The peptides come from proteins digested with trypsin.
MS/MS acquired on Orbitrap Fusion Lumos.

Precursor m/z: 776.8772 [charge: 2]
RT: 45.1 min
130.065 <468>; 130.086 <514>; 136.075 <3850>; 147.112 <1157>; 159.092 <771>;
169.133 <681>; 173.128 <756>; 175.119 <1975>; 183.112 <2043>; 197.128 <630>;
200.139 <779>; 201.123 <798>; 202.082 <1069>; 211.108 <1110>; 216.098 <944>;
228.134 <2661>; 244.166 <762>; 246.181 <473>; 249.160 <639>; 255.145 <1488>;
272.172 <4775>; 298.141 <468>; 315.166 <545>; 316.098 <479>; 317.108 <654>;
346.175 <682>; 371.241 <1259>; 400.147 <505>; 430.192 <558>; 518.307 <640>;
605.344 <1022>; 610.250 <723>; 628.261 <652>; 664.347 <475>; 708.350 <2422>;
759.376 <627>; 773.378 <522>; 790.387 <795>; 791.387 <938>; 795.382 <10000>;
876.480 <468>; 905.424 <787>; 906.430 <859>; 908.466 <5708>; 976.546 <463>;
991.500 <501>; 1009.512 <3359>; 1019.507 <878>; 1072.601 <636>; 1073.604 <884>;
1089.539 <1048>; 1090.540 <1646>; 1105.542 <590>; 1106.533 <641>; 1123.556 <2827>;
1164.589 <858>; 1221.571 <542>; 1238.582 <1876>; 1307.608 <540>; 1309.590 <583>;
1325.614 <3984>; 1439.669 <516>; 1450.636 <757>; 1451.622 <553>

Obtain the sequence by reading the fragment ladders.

In neutral form, the 2+ precursor at m/z 776.8772 has a mass of 1551.740 Da.

In the y series, reading runs from the C-terminus and begins at water plus a proton (19.018):
y1 175.119: +156.101 = R
y2 272.172: +97.053 = P
y3 371.241: +99.069 = V
y4 518.307: +147.066 = F
y5 605.344: +87.037 = S
y6 708.350: +103.006 = C
y7 795.382: +87.032 = S
y8 908.466: +113.084 = L/I
y9 1009.512: +101.046 = T
y10 1123.556: +114.044 = N
y11 1238.582: +115.026 = D
y12 1325.614: +87.032 = S
y13 1439.669: +114.055 = N
MH+ minus the last y ion: 113.08 = L/I

b series from the N-terminal end, starting value H+ (1.007):
b2 228.134: +227.127 = a gap that could be A + R, or L/I + N, or Q + V
b3 315.166: +87.032 = S
b4 430.192: +115.026 = D

The matched peptide is LNSDNTLSCSFVPR, calculated mass 1551.735 Da. The masses do not tell L from I, so that choice is not read from the ladders.

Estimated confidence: high
Annotated peaks: int(VP-CO) = 169.13 | int(LS-CO) = 173.13 | y1+ = 175.12 | int(LS-H2O) = 183.11 | int(VP) = 197.13 | a2+ = 200.14 | int(LS) = 201.12 | int(NS) = 202.08 | b2-NH3+ = 211.11 | int(NT) = 216.10 | b2+ = 228.13 | y2-NH3+ = 255.15 | y2+ = 272.17 | b3-NH3+ = 298.14 | b3+ = 315.17 | int(NSD) = 317.11 | y3+ = 371.24 | b4+ = 430.19 | y4+ = 518.31 | y5+ = 605.34 | b6-NH3+ = 628.26 | y6+ = 708.35 | y7+ = 795.38 | y8+ = 908.47 | y9-H2O+ = 991.50 | y9+ = 1009.51 | y10-H2O+ = 1105.54 | y10-NH3+ = 1106.53 | y10+ = 1123.56 | y11+ = 1238.58 | y12-H2O+ = 1307.61 | y12+ = 1325.61 | y13+ = 1439.67